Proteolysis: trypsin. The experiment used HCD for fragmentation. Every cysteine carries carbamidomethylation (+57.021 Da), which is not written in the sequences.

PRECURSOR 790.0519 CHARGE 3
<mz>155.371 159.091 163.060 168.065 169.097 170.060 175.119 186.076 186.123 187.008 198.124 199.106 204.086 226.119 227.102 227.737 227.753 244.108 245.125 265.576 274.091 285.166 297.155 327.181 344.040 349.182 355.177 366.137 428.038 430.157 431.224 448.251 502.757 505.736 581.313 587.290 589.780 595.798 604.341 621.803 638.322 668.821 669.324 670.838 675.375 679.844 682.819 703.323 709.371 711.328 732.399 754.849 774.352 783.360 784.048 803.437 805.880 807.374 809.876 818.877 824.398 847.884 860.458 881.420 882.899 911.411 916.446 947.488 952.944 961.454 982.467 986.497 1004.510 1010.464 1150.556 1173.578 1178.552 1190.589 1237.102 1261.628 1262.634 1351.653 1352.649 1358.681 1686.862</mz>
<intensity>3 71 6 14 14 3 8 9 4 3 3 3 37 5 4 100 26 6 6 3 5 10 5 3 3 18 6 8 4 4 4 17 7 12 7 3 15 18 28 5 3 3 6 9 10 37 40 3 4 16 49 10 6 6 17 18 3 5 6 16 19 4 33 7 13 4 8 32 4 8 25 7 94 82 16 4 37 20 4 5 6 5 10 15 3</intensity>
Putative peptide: GARPAQQDGEPAWGSGAGAGVVSSR (99%)
Molecular formula: C98H154N34O35 | Error: +1.0 ppm | Precursor neutral mass: 2367.134 Da
Identified fragments: [(159.091, "W immonium"), (169.097, "internal PA"), (175.119, "y1+"), (199.106, "internal EP-CO"), (227.102, "internal EP"), (244.108, "internal WG"), (245.125, "y2-NH3+"), (285.166, "b3+"), (297.155, "internal PAQ"), (349.182, "y3+"), (355.177, "internal PAW"), (430.157, "internal QDGE"), (431.224, "y4-NH3+"), (448.251, "y4+"), (502.757, "y12++"), (505.736, "b10++"), (581.313, "b6+"), (587.290, "y13-NH3++"), (589.780, "b12++"), (595.798, "y13++"), (604.341, "y6+"), (670.838, "y15-H2O++"), (675.375, "y7+"), (679.844, "y15++"), (682.819, "b13++"), (709.371, "b7+"), (711.328, "b14++"), (732.399, "y8+"), (754.849, "b15++"), (774.352, "b16-H2O++"), (783.360, "b16++"), (784.048, "precursor-H2O+++"), (803.437, "y9+"), (807.374, "b8-NH3+"), (809.876, "b17-H2O++"), (818.877, "b17++"), (824.398, "b8+"), (860.458, "y10+"), (881.420, "b9+"), (882.899, "b19++"), (911.411, "b20++"), (947.488, "y11+"), (982.467, "a10+"), (986.497, "y12-H2O+"), (1004.510, "y12+"), (1010.464, "b10+"), (1150.556, "a12+"), (1178.552, "b12+"), (1190.589, "y13+"), (1261.628, "y14+"), (1262.634, "y14+ isotope"), (1358.681, "y15+")]